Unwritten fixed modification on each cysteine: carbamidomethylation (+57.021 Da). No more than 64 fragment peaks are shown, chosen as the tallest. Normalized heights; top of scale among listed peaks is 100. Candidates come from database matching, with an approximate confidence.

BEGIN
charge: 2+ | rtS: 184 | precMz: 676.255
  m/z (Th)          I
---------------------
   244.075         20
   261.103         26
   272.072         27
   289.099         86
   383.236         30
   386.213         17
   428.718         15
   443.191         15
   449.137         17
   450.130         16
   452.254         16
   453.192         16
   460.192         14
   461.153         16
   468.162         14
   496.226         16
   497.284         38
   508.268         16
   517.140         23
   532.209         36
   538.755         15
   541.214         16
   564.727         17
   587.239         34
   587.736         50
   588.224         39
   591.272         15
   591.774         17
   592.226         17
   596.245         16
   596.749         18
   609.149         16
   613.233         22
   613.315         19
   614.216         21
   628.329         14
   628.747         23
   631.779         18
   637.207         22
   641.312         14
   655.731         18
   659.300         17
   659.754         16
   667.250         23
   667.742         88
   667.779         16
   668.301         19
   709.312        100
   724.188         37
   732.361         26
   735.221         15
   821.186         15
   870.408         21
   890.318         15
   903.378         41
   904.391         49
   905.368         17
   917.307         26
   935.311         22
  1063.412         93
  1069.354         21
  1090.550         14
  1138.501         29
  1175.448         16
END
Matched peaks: 383.236: y_3, 497.284: y_4, 628.329: y_5, 903.378: y_7, 1063.412: y_8, 532.209: y_8(2+), 596.245: y_9(2+), 289.099: b_2, 609.149: b_4, 724.188: b_5, 443.191: y_7-H2O(2+), 587.239: y_9-H2O(2+), 587.736: y_9-NH3(2+), 272.072: b_2-NH3, 261.103: a_2, 667.250: precursor-H2O(2+), 667.742: precursor-NH3(2+), 596.749: y_9(2+) isotope
Proposed sequence: CQCCDMNVHK (prob. 99%)
Modifications: only the fixed ones
Monoisotopic mass: 1350.4937 Da
Intensity explained: 42%
Cleavages seen: 7 of 9
Residues the ladder does not order: V8-K10

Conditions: The sample was prepared from Adineta vaga. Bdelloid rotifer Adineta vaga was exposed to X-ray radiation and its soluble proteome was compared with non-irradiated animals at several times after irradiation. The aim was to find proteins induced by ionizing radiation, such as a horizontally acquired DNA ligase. Experimental condition: material: whole animal soluble protein extract. Proteins were digested with trypsin. What were the spectra measured on? timsTOF Pro.